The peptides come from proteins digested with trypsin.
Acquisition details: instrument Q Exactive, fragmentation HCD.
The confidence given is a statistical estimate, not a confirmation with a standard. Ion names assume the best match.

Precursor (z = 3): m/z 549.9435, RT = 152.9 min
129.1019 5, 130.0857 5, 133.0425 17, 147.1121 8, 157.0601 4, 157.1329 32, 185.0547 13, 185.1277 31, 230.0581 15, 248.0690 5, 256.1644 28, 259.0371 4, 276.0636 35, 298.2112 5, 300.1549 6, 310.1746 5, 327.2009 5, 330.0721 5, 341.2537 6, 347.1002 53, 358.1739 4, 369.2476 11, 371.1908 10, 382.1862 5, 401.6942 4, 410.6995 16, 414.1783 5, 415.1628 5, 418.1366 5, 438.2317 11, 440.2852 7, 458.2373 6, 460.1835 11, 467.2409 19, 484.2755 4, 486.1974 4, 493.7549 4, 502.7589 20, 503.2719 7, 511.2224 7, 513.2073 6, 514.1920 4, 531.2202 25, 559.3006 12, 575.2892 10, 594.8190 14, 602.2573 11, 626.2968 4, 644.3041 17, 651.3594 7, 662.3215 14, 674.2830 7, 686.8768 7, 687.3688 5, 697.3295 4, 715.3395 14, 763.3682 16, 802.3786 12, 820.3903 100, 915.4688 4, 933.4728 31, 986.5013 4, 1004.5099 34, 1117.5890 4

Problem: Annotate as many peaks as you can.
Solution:
| m/z | ion |
|---|---|
| 147.1121 | y1 +K |
| 310.1746 | y2 +Y |
| 438.2317 | y4 +GA |
| 575.2892 | y5 +H |
| 662.3215 | y6 +S |
| 763.3682 | y7 +T |
| 382.1862 | y7^2+ |
| 820.3903 | y8 +G |
| 410.6995 | y8^2+ |
| 933.4728 | y9 +I |
| 467.2409 | y9^2+ |
| 1004.5099 | y10 +A |
| 502.7589 | y10^2+ |
| 1117.5890 | y11 +I |
| 559.3006 | y11^2+ |
| 594.8190 | y12^2+ +A |
| 651.3594 | y13^2+ +L |
| 686.8768 | y14^2+ +A |
| 276.0636 | b2 +C[Carbamidomethyl]D |
| 347.1002 | b3 +A |
| 460.1835 | b4 +L |
| 531.2202 | b5 +A |
| 644.3041 | b6 +I |
| 715.3395 | b7 +A |
| 986.5013 | b10 +IGT |
| 129.1019 | y1-18 |
| 130.0857 | y1-17 |
| 802.3786 | y8-18 |
| 401.6942 | y8-18^2+ |
| 915.4688 | y9-18 |
| 458.2373 | y9-18^2+ |
| 493.7549 | y10-18^2+ |
| 513.2073 | b5-18 |
| 626.2968 | b6-18 |
| 697.3295 | b7-18 |
| 133.0425 | a1 |
| 248.0690 | a2 |
| 157.1329 | internal-AL-28 |
| 185.1277 | internal-AL |
| 256.1644 | internal-ALA |
| 298.2112 | internal-LAI |
| 300.1549 | internal-DAL |
| 369.2476 | internal-ALAI |
| 371.1908 | internal-DALA |

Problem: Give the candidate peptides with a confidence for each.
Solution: C[Carbamidomethyl]DALAIAIGTSHGAYK (confidence 0.99)

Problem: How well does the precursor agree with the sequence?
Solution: The expected m/z is 549.9435, making the error 0.0 ppm.

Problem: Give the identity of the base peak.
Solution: The ion at m/z 820.3903 is y8, corresponding to the last 8 residues (GTSHGAYK), charge 1+.